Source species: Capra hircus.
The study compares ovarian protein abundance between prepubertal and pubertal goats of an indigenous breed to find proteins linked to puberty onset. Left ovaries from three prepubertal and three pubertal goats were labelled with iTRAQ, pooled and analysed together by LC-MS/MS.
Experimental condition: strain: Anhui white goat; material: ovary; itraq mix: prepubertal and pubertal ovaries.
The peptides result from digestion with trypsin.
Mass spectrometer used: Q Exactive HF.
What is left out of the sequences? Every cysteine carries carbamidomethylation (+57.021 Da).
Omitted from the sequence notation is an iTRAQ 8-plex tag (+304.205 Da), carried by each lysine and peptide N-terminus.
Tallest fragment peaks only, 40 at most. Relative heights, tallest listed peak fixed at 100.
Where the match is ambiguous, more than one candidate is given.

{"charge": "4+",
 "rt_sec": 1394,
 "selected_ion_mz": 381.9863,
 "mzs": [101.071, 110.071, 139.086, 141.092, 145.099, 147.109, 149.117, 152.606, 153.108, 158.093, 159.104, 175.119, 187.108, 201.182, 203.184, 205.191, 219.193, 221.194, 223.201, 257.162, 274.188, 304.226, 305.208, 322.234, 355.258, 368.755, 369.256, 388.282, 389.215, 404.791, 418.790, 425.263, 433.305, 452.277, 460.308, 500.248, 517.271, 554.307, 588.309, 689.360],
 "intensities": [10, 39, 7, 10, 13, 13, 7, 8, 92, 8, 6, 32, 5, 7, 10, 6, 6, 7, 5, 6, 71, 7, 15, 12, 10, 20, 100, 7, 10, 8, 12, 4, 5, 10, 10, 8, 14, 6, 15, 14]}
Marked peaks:
175.119  y1
274.188  y2
389.215  y3
517.271  y4
588.309  y5
689.360  y6
369.256  b1 2+
418.790  b2 2+
158.093  y1-NH3
257.162  y2-NH3
500.248  y4-NH3
460.308  b3-H2O 2+
101.071  imm Q
Sequences that fit:
- KVTAQDVR (0.99)
Modifications: only the fixed ones
Molecular formula: C52[13C]14H117N19[15N]2O19
Intensity explained: 47%
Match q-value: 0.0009
Protein match: Moesin (MSN, A0A452EEE2)
Observed mass: 1523.916 Da
Order taken from the database: none